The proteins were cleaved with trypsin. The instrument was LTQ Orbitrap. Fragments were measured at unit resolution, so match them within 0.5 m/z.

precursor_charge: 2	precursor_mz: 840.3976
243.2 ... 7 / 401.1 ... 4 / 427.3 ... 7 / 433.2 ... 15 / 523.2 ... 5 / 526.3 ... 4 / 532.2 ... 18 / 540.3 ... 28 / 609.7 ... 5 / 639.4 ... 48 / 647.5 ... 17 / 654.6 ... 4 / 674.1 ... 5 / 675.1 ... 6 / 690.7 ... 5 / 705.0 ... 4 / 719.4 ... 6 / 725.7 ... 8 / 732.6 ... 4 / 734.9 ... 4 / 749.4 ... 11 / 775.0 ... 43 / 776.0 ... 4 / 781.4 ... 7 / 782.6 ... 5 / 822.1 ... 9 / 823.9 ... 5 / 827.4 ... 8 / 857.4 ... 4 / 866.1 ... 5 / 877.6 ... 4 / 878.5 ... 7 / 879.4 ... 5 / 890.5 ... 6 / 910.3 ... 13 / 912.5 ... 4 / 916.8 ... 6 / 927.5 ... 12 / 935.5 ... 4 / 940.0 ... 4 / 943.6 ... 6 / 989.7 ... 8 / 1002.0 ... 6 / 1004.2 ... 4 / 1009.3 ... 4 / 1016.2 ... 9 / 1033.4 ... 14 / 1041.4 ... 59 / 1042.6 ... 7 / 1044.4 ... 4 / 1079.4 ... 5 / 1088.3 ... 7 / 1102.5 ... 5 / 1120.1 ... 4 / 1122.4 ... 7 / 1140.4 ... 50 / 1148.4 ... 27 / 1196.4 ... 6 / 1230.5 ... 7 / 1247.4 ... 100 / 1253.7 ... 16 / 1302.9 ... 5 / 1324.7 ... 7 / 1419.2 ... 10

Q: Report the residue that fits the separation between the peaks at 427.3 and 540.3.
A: Between the peaks lies a gap of 113.0, matching leucine or isoleucine (L/I), for which the residue mass is 113.1.

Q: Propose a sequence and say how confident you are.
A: INQALVNS[+79.9663]LDVGDEL
Match confidence: 99%

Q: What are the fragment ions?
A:
| m/z | ion |
|---|---|
| 1247.4 | b11 |
| 1041.4 | y9 |
| 1140.4 | y10 |
| 639.4 | b6 |
| 540.3 | b5 |
| 1148.4 | b10 |
| 532.2 | y5 |
| 647.5 | y6 |
| 1253.7 | y11 |
| 433.2 | y4 |
| 1033.4 | b9 |
| 927.5 | y8 |
| 1122.4 | y10-H2O |
| 427.3 | b4 |
| 243.2 | y2-H2O |
| 1230.5 | b11-NH3 |
| 1042.6 | y10-H3PO4 |
| 1324.7 | y12 |
| 523.2 | b5-NH3 |
| 935.5 | b9-H3PO4 |

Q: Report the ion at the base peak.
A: m/z 1247.4 is identified as b11, representing the first 11 residues (INQALVNSLDV), charge 1+.

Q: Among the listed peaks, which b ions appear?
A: b4, b5, b6, b9, b10 and b11.